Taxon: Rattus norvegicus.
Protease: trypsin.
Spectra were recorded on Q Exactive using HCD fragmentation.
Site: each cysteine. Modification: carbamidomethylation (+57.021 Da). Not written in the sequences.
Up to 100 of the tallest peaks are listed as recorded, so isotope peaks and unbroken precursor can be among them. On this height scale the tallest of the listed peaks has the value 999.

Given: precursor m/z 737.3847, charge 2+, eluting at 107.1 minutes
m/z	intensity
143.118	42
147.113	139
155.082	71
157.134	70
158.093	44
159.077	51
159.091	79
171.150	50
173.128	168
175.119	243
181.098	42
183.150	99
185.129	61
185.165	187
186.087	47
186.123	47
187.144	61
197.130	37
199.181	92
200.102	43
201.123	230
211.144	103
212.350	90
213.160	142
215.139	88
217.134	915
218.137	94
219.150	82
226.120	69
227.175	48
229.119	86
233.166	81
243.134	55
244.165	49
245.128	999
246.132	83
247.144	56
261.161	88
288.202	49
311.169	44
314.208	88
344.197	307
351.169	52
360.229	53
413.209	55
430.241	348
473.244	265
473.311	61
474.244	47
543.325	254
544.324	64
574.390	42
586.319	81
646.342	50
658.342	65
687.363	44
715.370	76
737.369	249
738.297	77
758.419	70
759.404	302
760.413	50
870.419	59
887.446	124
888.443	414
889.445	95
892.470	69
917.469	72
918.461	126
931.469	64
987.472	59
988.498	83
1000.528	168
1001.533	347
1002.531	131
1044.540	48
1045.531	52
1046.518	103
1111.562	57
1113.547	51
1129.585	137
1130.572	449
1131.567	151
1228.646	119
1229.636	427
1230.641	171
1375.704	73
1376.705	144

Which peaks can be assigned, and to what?
158.093: y1-NH3, 159.077: int AS, 175.119: y1, 183.150: int LP-CO, 201.123: int VE-CO, 211.144: int LP, 215.139: int EL-CO, 217.134: a2, 218.137: a2 13C, 219.150: int FV-CO, 229.119: int VE, 243.134: int EL, 245.128: b2, 246.132: b2 13C, 247.144: int FV, 344.197: b3, 413.209: y4-NH3, 430.241: y4, 473.244: b4, 474.244: b4 13C, 543.325: y5, 544.324: y5 13C, 586.319: b5, 715.370: b6, 759.404: y7, 760.413: y7 13C, 870.419: y8-H2O, 888.443: y8, 889.445: y8 13C, 1001.533: y9, 1002.531: y9 13C, 1044.540: b9, 1113.547: y10-NH3, 1130.572: y10, 1131.567: y10 13C, 1229.636: y11, 1230.641: y11 13C, 1376.705: y12

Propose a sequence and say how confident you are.
- PFVELETN(+0.98)LPASR | 98%

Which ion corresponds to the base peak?
The peak at m/z 245.128 is b2: the first 2 residues (PF), charge 1+.

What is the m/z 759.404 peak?
The ion y7 gives the peak at m/z 759.404; it corresponds to the last 7 residues (TNLPASR), charge 1+.

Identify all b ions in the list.
b2, b3, b4, b5, b6 and b9.